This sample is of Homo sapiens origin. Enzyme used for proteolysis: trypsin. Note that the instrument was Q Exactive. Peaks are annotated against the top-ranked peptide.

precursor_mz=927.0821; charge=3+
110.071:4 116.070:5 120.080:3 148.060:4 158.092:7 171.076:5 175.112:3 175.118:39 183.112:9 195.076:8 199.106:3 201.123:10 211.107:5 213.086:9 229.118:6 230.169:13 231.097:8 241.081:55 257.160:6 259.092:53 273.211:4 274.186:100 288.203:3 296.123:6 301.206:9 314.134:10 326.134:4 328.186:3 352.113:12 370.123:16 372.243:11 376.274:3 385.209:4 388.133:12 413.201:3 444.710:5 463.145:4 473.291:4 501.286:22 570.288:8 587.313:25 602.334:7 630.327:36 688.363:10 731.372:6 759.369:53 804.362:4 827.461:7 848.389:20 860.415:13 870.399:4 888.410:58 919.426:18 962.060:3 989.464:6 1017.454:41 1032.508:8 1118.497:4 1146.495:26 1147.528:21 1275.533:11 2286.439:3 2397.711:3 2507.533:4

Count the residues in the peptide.
Its length is 22 residues.

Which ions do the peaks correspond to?
175.12 -> y1 +R, 274.19 -> y2 +V, 587.31 -> y5 +PTD, 688.36 -> y6 +T, 848.39 -> y7 +C(+57.02), 919.43 -> y8 +A, 1032.51 -> y9 +L, 1147.53 -> y10 +D, 301.21 -> b1 +(+229.16)-A, 372.24 -> b2 +A, 501.29 -> b3 +E, 630.33 -> b4 +E, 759.37 -> b5 +E, 888.41 -> b6 +E, 1017.45 -> b7 +E, 1146.50 -> b8 +E, 1275.53 -> b9 +E, 158.09 -> y1-17, 257.16 -> y2-17, 570.29 -> y5-17, 870.40 -> b6-18, 273.21 -> a1, 473.29 -> a3, 602.33 -> a4, 731.37 -> a5, 860.42 -> a6, 989.46 -> a7, 1118.50 -> a8, 199.11 -> int TP, 201.12 -> int EV-28, 211.11 -> int EV-18, 229.12 -> int EV, 231.10 -> int EE-28, 241.08 -> int EE-18, 259.09 -> int EE, 296.12 -> int PTD-18, 314.13 -> int PTD, 328.19 -> int VDL, 370.12 -> int EEE-18, 388.13 -> int EEE, 413.20 -> int PTDV, 230.17 -> whole tag

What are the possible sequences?
(+229.16)-AAEEEEEEEEEVDLAC(+57.02)TPTDVR
Assignment confidence: 0.99

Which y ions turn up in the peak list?
y1, y2, y5, y6, y7, y8, y9 and y10.

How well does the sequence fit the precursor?
Calculated m/z: 927.0816; error: +0.6 ppm.

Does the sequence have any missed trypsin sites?
No.

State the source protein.
G1/S-specific cyclin-D1 (CCND1, P24385), residues 270 to 291.